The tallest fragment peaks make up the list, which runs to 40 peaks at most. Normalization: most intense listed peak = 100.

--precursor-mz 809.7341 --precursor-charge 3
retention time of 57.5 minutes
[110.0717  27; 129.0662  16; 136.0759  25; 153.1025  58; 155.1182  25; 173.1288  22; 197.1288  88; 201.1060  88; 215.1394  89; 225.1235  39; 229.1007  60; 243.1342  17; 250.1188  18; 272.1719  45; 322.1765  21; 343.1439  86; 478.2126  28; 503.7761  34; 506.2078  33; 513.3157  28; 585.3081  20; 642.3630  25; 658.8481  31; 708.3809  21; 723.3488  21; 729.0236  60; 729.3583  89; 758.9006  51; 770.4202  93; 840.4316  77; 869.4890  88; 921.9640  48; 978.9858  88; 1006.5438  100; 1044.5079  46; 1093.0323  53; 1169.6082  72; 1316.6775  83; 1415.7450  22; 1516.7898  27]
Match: [+42.0106]-SLPMNYYTVFYHVQEQLPR
Assignment confidence: 0.99
Modified residues: acetylation on the N-terminus
Elemental formula: C113H163N27O31S
Explained intensity: 86%
Residues whose order the peaks leave open: S1-L2, Q16-L17, P18-R19
Peak identities:
110.0717,imm H
136.0759,imm Y
201.1060,int. PM-CO
215.1394,a2
225.1235,b2-H2O
229.1007,int. PM
243.1342,b2
272.1719,y2
322.1765,b3-H2O
343.1439,int. PMN
503.7761,y8^2
506.2078,int. PMNY
513.3157,y4
585.3081,y9^2
642.3630,y5
658.8481,y10^2
708.3809,y11^2
729.0236,y17^3
729.3583,y17^3 13C
758.9006,y12^2
770.4202,y6
840.4316,y13^2
869.4890,y7
921.9640,y14^2
978.9858,y15^2
1006.5438,y8
1044.5079,y16^2
1093.0323,y17^2
1169.6082,y9
1316.6775,y10
1415.7450,y11
1516.7898,y12

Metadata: Derived from Homo sapiens. Proteolysis was carried out with trypsin. Fragmentation mode: HCD.